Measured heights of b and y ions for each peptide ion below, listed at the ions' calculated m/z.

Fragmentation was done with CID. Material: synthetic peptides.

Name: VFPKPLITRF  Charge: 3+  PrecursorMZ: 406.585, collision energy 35
```
166.086 | 23 (y1)
212.121 | 1 (y3^2+)
247.144 | 137 (b2)
268.663 | 2 (y4^2+)
285.176 | 1 (b5^2+)
322.187 | 3 (y2)
341.718 | 6 (b6^2+)
344.197 | 1 (b3)
373.732 | 7 (y6^2+)
398.260 | 22 (b7^2+)
423.235 | 12 (y3)
437.779 | 3 (y7^2+)
448.784 | 1 (b8^2+)
472.292 | 1 (b4)
486.305 | 1000 (y8^2+)
526.834 | 8 (b9^2+)
536.319 | 6 (y4)
559.840 | 33 (y9^2+)
649.403 | 2 (y5)
682.429 | 2 (b6)
746.456 | 30 (y6)
795.513 | 1 (b7)
```

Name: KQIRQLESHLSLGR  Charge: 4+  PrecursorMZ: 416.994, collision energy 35
```
129.084 | 69 (b2^2+)
173.116 | 19 (y3^2+)
175.119 | 88 (y1)
176.120 | 10 (b4^3+)
218.806 | 12 (b5^3+)
228.138 | 6 (y6^3+)
232.140 | 42 (y2)
256.501 | 4 (b6^3+)
257.149 | 7 (y7^3+)
257.161 | 7 (b2)
263.677 | 15 (b4^2+)
273.174 | 76 (y5^2+)
299.515 | 6 (b7^3+)
300.163 | 6 (y8^3+)
327.706 | 18 (b5^2+)
328.526 | 25 (b8^3+)
341.703 | 39 (y6^2+)
345.224 | 142 (y3)
370.245 | 12 (b3)
374.212 | 87 (b9^3+)
380.544 | 37 (y10^3+)
384.248 | 52 (b6^2+)
385.219 | 84 (y7^2+)
411.907 | 5 (b10^3+)
432.257 | 454 (y4)
432.577 | 454 (y11^3+)
440.918 | 65 (b11^3+)
449.741 | 25 (y8^2+)
470.272 | 276 (y12^3+)
478.612 | 20 (b12^3+)
492.285 | 33 (b8^2+)
497.619 | 44 (b13^3+)
506.283 | 20 (y9^2+)
512.958 | 1000 (y13^3+)
526.346 | 19 (b4)
545.341 | 141 (y5)
560.815 | 273 (b9^2+)
570.312 | 33 (y10^2+)
617.357 | 9 (b10^2+)
648.363 | 14 (y11^2+)
654.405 | 5 (b5)
660.873 | 5 (b11^2+)
682.399 | 7 (y6)
717.415 | 1 (b12^2+)
767.489 | 1 (b6)
769.432 | 7 (y7)
896.531 | 2 (b7)
898.474 | 2 (y8)
983.563 | 1 (b8)
```

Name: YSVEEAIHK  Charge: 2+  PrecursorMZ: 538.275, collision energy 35
```
251.103 | 301 (b2)
284.172 | 140 (y2)
299.171 | 5 (y5^2+)
350.171 | 27 (b3)
363.693 | 10 (y6^2+)
397.256 | 99 (y3)
413.227 | 651 (y7^2+)
456.743 | 423 (y8^2+)
465.222 | 11 (b8^2+)
468.293 | 234 (y4)
479.214 | 99 (b4)
597.336 | 476 (y5)
608.256 | 32 (b5)
679.293 | 72 (b6)
726.378 | 1000 (y6)
792.377 | 60 (b7)
825.446 | 949 (y7)
912.479 | 282 (y8)
929.436 | 304 (b8)
```

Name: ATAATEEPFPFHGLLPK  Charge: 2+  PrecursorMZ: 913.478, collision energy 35
```
315.166 | 11 (b4)
357.250 | 44 (y3)
416.214 | 16 (b5)
454.771 | 6 (y8^2+)
470.334 | 12 (y4)
527.355 | 163 (y5)
528.305 | 57 (y9^2+)
545.257 | 25 (b6)
576.832 | 30 (y10^2+)
641.353 | 13 (y11^2+)
650.304 | 1 (b12^2+)
664.414 | 66 (y6)
674.299 | 72 (b7)
678.815 | 1 (b13^2+)
705.874 | 24 (y12^2+)
735.357 | 12 (b14^2+)
756.398 | 130 (y13^2+)
771.352 | 21 (b8)
791.899 | 114 (b15^2+)
791.917 | 114 (y14^2+)
811.482 | 22 (y7)
827.435 | 108 (y15^2+)
840.425 | 46 (b16^2+)
877.959 | 17 (y16^2+)
908.535 | 8 (y8)
918.420 | 4 (b9)
1015.473 | 3 (b10)
1055.604 | 45 (y9)
1152.656 | 1000 (y10)
1162.542 | 21 (b11)
1281.699 | 227 (y11)
1299.600 | 89 (b12)
1356.622 | 12 (b13)
1410.742 | 111 (y12)
1469.706 | 72 (b14)
1511.789 | 69 (y13)
1582.790 | 330 (b15)
1582.826 | 330 (y14)
1653.864 | 4 (y15)
1679.843 | 2 (b16)
```

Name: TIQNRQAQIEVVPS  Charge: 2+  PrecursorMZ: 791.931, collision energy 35
```
302.171 | 27 (y3)
343.198 | 4 (b3)
401.239 | 3 (y4)
457.241 | 3 (b4)
470.752 | 6 (b8^2+)
527.294 | 16 (b9^2+)
530.282 | 17 (y5)
591.815 | 93 (b10^2+)
613.342 | 6 (b5)
641.349 | 655 (b11^2+)
643.366 | 9 (y6)
690.883 | 1000 (b12^2+)
739.410 | 44 (b13^2+)
741.400 | 7 (b6)
741.407 | 7 (y13^2+)
771.425 | 3 (y7)
812.437 | 12 (b7)
842.462 | 2 (y8)
940.496 | 27 (b8)
970.520 | 1 (y9)
1053.580 | 61 (b9)
1126.621 | 1 (y10)
1182.623 | 21 (b10)
1240.664 | 1 (y11)
1281.691 | 82 (b11)
1368.723 | 1 (y12)
1380.759 | 360 (b12)
```